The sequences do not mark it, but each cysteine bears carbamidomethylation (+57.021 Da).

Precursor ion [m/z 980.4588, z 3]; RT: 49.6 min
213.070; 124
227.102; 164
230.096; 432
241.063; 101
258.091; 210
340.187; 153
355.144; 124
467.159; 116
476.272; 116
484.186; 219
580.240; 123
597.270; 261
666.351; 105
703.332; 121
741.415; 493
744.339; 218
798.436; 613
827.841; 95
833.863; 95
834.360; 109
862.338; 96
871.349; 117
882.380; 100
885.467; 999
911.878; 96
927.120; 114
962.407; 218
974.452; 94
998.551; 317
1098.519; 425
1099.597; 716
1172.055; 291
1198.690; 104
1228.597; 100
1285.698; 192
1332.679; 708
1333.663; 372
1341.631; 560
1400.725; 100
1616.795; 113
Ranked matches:
#1 CPPEIFPACHNSEDSVTISGPPASIEK (confident, 99%)
Mods: only the fixed ones | Monoisotopic mass: 2938.3477 Da | Share of listed intensity explained: 77% | Cleavages seen: 15 of 26 | Organism: Psylliodes chrysocephalus | Order not shown by the fragments: C1-P2, P7-N11, S12-E13, P21-A23, S24-K27
Labelled peaks: 227.10 int(PE), 230.10 a2, 258.09 b2, 340.19 int(PEI), 355.14 b3, 476.27 y4, 484.19 b4, 597.27 b5, 741.42 y7, 744.34 b6, 798.44 y8, 827.84 b14^2, 862.34 b15-H2O^2, 871.35 b15^2, 885.47 y9, 911.88 b16-H2O^2, 962.41 b17-H2O^2, 974.45 p-H2O^3, 998.55 y10, 1098.52 y21^2, 1099.60 y11, 1172.06 y22^2, 1228.60 y23^2, 1285.70 y13, 1341.63 y25^2, 1400.73 y14, 1616.80 y16

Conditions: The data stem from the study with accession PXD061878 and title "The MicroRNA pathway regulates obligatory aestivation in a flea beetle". Sample source (organism): Psylliodes chrysocephalus. Experimental condition: material: whole body, adult females (pool of 4). Digest: trypsin. Run on Q Exactive, fragmented with HCD.